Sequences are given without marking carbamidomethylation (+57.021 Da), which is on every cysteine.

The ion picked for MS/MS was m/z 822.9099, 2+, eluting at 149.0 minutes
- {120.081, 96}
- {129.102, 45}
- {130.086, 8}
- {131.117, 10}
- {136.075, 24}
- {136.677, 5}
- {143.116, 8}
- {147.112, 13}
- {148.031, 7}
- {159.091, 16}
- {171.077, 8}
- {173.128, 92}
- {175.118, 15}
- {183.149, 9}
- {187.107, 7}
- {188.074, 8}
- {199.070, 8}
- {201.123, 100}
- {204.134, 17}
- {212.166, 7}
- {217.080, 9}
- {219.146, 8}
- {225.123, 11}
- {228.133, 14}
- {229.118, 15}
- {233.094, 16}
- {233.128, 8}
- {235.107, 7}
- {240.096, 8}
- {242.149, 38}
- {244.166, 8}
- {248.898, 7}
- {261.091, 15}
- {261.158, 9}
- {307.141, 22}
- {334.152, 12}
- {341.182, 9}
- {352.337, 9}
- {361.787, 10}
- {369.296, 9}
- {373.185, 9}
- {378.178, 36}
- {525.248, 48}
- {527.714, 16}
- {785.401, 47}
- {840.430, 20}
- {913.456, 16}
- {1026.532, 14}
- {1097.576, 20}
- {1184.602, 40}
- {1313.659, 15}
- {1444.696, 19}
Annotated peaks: 147.11 is y1 +K; 307.14 is y2 +C; 378.18 is y3 +A; 525.25 is y4 +F; 785.40 is y6 +FL; 913.46 is y7 +Q; 1026.53 is y8 +L; 1097.58 is y9 +A; 1184.60 is y10 +S; 1313.66 is y11 +E; 1444.70 is y12 +M; 201.12 is b2 +TV; 129.10 is y1-H2O; 130.09 is y1-NH3; 173.13 is a2; 199.07 is int ES-H2O; 217.08 is int ES; 233.09 is int ME-CO; 242.15 is int LQ; 261.09 is int ME; 261.16 is int FL; 120.08 is imm(F)
Peptide call: TVMESALQFLFACK (confidence 99%)
Formula: C74H117N17O21S2; Calculated monoisotopic mass: 1643.8051 Da; Precursor error: +0.1 ppm; Measured neutral mass: 1643.805 Da

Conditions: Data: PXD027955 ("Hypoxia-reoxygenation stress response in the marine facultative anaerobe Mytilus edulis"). The sample material stems from Mytilus edulis. Conditions of this sample: material: digestive gland mitochondria; extract: phosphoprotein enrichment; treatment: normoxic control. Protein digestion was performed with trypsin. Tandem mass spectra were obtained on Q Exactive.